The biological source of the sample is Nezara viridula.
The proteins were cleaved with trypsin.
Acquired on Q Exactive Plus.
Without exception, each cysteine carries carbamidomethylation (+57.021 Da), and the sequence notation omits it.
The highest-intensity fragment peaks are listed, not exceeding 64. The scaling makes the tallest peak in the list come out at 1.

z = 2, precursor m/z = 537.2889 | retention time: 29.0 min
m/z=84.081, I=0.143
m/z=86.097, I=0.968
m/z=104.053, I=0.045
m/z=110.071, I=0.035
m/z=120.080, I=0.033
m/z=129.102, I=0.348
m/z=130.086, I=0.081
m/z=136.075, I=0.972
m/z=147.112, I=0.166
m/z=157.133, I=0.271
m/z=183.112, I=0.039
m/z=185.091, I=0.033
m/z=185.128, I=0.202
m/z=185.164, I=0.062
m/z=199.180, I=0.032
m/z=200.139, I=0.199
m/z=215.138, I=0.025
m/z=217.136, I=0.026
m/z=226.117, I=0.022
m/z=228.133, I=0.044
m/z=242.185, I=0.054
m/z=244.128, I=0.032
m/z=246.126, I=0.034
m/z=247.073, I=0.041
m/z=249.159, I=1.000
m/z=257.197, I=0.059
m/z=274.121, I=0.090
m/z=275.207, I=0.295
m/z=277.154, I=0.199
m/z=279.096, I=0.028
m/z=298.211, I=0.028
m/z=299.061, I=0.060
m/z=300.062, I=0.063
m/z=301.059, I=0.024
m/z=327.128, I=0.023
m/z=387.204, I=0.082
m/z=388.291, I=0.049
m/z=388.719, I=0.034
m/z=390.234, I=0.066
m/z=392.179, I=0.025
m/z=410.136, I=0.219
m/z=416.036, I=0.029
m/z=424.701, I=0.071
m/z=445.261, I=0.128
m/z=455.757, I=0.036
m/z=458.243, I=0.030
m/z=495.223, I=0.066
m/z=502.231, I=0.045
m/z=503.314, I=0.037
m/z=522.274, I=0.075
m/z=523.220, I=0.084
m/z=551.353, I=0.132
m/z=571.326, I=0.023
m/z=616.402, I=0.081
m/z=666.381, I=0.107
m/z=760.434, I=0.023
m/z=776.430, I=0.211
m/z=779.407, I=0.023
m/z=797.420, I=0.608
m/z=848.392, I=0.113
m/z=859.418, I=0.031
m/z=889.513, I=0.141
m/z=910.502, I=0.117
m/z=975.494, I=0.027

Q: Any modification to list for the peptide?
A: Nope.

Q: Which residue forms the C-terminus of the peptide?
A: Lysine (K)

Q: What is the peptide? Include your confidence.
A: YIMDYLKK
Probability: 0.99

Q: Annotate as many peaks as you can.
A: 147.11 is y1 +K, 275.21 is y2 +K, 388.29 is y3 +L, 551.35 is y4 +Y, 666.38 is y5 +D, 797.42 is y6 +M, 910.50 is y7 +I, 455.76 is y7 2+, 277.15 is b2 +YI, 523.22 is b4 +MD, 129.10 is y1-H2O, 130.09 is y1-NH3, 257.20 is y2-H2O, 779.41 is y6-H2O, 249.16 is a2, 495.22 is a4, 242.19 is internal-LK, 247.07 is internal-MD, 279.10 is internal-DY, 392.18 is internal-DYL, 410.14 is internal-MDY, 84.08 is imm K-NH3, 86.10 is imm L/I, 104.05 is imm M, 136.08 is imm Y
Probable co-eluting peptide: ALICLIDKK (2+, m/z 537.32): 185.13 is b2, 298.21 is b3, 390.23 is y3, 458.24 is b4, 503.31 is y4, 571.33 is b5, 616.40 is y5, 776.43 is y6, 889.51 is y7